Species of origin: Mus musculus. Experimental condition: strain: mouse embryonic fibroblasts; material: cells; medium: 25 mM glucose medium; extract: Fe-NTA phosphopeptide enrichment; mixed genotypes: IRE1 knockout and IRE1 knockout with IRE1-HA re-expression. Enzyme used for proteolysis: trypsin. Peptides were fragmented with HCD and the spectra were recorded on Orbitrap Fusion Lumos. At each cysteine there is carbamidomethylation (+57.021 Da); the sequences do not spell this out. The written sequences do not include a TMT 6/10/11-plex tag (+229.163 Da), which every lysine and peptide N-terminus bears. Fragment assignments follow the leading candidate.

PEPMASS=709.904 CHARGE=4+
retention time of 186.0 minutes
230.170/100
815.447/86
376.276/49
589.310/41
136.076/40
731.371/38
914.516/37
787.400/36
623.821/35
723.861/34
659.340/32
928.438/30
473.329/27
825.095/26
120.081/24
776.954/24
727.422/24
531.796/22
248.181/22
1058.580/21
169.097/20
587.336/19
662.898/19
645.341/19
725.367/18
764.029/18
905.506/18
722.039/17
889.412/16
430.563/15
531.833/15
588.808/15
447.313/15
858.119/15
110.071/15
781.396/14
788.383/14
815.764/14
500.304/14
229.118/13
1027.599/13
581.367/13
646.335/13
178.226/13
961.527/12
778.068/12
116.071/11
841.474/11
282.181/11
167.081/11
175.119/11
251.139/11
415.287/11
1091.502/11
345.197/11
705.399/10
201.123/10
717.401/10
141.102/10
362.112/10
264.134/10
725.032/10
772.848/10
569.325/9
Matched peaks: y1 +K = 376.276; y2 +A = 447.313; y4 +EE = 705.399; y5(2+) +K = 531.833; y6(2+) +V = 581.367; y7(2+) +Y = 662.898; y8(2+) +E = 727.422; y9(2+) +V = 776.954; y10(2+) +E = 841.474; y11(2+) +Q = 905.506; b4 = 500.304; b5 +S = 587.336; b7 +LD = 815.447; b8 +V = 914.516; b9 +I = 1027.599; b5-18 = 569.325; Y immonium = 136.076; intact tag = 230.170
Leading candidate: AGAASLDVIQEVEYVKEEAK
Assignment confidence: 0.99
Modifications: only the fixed ones | Elemental formula: C118[13C]12H213N26[15N]3O40 | Calculated mass: 2835.5838 Da | Share of listed intensity explained: 39% | Measured neutral mass: 2835.587 Da | Order not fixed by the main ion series: A1-A4, L6-D7